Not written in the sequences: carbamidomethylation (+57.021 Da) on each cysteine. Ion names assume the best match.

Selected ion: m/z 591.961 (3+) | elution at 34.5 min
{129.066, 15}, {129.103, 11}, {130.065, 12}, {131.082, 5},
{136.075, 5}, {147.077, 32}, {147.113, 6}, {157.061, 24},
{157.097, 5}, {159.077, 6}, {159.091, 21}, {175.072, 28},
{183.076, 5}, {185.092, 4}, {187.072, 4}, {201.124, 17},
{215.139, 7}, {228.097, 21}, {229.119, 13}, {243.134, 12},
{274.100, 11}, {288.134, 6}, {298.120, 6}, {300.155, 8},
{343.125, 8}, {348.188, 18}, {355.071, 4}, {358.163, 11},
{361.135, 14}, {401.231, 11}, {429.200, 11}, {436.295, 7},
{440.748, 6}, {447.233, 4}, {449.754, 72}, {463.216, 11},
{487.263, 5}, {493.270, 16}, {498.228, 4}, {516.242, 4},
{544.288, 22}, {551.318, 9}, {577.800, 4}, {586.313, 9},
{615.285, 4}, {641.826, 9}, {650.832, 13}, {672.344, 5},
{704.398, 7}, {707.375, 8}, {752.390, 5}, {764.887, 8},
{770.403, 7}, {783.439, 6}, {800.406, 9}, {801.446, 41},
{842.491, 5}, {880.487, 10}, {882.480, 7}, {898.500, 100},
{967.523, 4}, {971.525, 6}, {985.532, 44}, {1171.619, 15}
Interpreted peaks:
129.103 y1-18
131.082 int. SA-28
147.077 a2
147.113 y1
157.061 b2-18
157.097 int. SP-28
159.077 int. SA
159.091 immonium W
175.072 b2
185.092 int. SP
187.072 int. AD
201.124 int. DL-28
215.139 int. LE-28
228.097 b3-18
229.119 int. DL
243.134 int. LE
300.155 int. ADL
343.125 b4-18
348.188 y4
358.163 int. DLE
361.135 b4
401.231 y8^2+
429.200 int. ADLE
436.295 int. PPLK
440.748 y9-18^2+
449.754 y9^2+
463.216 y5
493.270 y10^2+
516.242 int. LEWS
551.318 int. PPLKD
577.800 y11-17^2+
586.313 y11^2+
641.826 y12-18^2+
650.832 y12^2+
704.398 y7
707.375 y13^2+
764.887 y14^2+
783.439 y8-18
800.406 y15^2+
801.446 y8
880.487 y9-18
898.500 y9
967.523 y10-18
985.532 y10
1171.619 y11
Peptide: SSADLEWSPPLKDGGSK, 0.99
Precursor neutral mass: 1772.861 Da; Order taken from the database: L11-K12, G14-S16

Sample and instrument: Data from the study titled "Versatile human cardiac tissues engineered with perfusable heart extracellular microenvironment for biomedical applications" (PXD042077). Species: Sus scrofa domesticus. Protease used: trypsin. Instrument: Q Exactive HF (fragmentation by HCD).